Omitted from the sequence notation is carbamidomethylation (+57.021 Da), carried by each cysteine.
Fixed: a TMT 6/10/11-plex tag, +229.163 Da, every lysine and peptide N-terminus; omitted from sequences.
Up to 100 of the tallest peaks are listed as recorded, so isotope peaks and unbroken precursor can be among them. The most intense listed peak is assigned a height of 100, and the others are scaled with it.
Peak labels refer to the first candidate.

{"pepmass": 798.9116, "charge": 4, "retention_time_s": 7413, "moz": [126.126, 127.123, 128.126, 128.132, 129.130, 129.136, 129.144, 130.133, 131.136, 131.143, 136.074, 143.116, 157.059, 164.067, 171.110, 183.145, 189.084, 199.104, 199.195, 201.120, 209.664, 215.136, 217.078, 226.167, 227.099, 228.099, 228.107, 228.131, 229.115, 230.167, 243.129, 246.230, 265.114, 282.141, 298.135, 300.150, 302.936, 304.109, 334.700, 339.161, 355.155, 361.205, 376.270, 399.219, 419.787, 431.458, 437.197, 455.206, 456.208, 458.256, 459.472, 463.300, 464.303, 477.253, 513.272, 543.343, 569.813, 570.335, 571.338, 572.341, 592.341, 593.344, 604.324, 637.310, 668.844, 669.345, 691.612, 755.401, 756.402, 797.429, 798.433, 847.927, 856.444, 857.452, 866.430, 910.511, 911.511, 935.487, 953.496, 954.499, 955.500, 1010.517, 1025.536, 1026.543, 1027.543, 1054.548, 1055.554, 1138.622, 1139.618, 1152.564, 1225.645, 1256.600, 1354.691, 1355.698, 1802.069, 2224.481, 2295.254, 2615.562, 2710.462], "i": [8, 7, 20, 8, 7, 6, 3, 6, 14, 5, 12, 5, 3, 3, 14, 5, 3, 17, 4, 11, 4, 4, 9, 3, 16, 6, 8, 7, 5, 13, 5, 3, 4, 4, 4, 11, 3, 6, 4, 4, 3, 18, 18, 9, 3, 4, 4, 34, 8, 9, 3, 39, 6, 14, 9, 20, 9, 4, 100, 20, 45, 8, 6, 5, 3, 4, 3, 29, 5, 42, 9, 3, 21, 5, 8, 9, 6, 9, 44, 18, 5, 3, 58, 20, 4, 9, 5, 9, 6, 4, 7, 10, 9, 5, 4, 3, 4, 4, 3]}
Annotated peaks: tag reporter 126.13; tag reporter 127.12; tag reporter 128.13; tag reporter 128.13; tag reporter 129.13; tag reporter 129.14; tag reporter 129.14; tag reporter 130.13; tag reporter 131.14; tag reporter 131.14; Y immonium 136.07; internal GL-CO 143.12; internal GL 171.11; internal SE-CO 189.08; internal TP 199.10; internal LS 201.12; internal EL-CO 215.14; internal SE 217.08; internal PE 227.10; internal GLG 228.13; internal LD 229.12; tag ion 230.17; internal EL 243.13; internal TY 265.11; internal LEG-H2O 282.14; internal LEG 300.15; internal SDT 304.11; b(1) 361.21; y(1) 376.27; internal PELD 455.21; internal PELD isotope 456.21; b(2) 458.26; y(2) 463.30; y(2) isotope 464.30; y(6)++ 477.25; a(3) 543.34; b(3) 571.34; b(3) isotope 572.34; y(3) 592.34; y(3) isotope 593.34; y(4) 755.40; y(4) isotope 756.40; y(5) 856.44; y(5) isotope 857.45; b(6) 910.51; b(6) isotope 911.51; y(6)-H2O 935.49; y(6) 953.50; y(6) isotope 954.50; y(6) 2nd isotope 955.50; b(7) 1025.54; b(7) isotope 1026.54; b(7) 2nd isotope 1027.54; y(7) 1054.55; y(7) isotope 1055.55; b(8) 1138.62; b(8) isotope 1139.62; b(9) 1225.65; y(9) 1256.60; b(10) 1354.69; b(10) isotope 1355.70
Leading candidate: MPIPELDLSELEGLGLSDTPTYESK
Confidence: almost certain
Close rivals: none found
Elemental formula: C136[13C]8H232N28[15N]2O48S; Matched intensity: 80%; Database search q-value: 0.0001; Taxon: Mus musculus; Neutral mass: 3191.617 Da; Stretches of unproven order: P4-L6, L11-L16, S17-D18

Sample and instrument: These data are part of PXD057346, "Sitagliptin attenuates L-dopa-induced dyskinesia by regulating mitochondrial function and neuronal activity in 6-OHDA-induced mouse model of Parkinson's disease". Source species: Mus musculus. Protease used: trypsin. The peptide ions were fragmented by HCD; the mass spectrometer was Orbitrap Exploris 240.